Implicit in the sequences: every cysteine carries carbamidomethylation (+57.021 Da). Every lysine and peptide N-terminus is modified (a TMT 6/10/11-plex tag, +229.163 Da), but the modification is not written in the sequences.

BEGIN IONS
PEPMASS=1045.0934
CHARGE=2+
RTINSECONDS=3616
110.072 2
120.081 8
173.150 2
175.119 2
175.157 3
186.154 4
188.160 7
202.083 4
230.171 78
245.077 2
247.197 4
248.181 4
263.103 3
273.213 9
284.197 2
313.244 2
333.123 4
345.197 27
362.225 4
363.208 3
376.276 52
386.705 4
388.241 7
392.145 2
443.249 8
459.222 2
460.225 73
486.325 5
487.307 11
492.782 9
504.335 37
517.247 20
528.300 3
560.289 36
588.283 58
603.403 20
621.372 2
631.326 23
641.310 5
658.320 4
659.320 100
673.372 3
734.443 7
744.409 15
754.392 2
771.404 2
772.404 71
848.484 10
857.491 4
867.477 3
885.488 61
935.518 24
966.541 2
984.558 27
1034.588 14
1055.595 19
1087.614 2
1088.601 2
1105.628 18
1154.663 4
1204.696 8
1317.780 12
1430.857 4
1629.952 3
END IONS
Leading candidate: DDGAAILVAVSNMVQK
Confidence: 99%
Not ruled out: none in contention
Mods: only the fixed ones; Calculated mass: 2088.1655 Da; Mass error: +3.2 ppm; Share of listed intensity explained: 89%; Bonds covered: 15 of 15; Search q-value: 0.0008; Protein's organism: Mus musculus; Precursor neutral mass: 2088.172 Da; Order not fixed by the main ion series: none
Peak assignments: y1 = 376.28, y2 = 504.34, y3 = 603.40, y4 = 734.44, y5 = 848.48, y6 = 935.52, y7 = 1034.59, y8 = 1105.63, y9 = 1204.70, y10 = 1317.78, y11 = 1430.86, y14 = 1629.95, b1 = 345.20, b2 = 460.23, b3 = 517.25, b4 = 588.28, b5 = 659.32, b6 = 772.40, b7 = 885.49, b8 = 984.56, b9 = 1055.60, b10 = 1154.66, y2-H2O = 486.33, y2-NH3 = 487.31, y8-H2O = 1087.61, y8-NH3 = 1088.60, b5-H2O = 641.31, b6-H2O = 754.39, b7-H2O = 867.48, b8-H2O = 966.54, a4 = 560.29, a5 = 631.33, a6 = 744.41, a7 = 857.49, int(SN) = 202.08, int(LVA) = 284.20, int(SNM) = 333.12, whole tag = 230.17

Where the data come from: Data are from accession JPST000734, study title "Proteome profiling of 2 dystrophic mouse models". The sample material stems from Mus musculus. Sample conditions: strain: C57BL/6 background; material: tibialis anterior muscle; health: mixed: healthy and Duchenne muscular dystrophy models; multiplexed genotypes: wild type, mdx, mdx52 (3 mice each); fraction: IEF fraction 18. Digest: trypsin. Peptides were fragmented with HCD and the spectra were recorded on Q Exactive.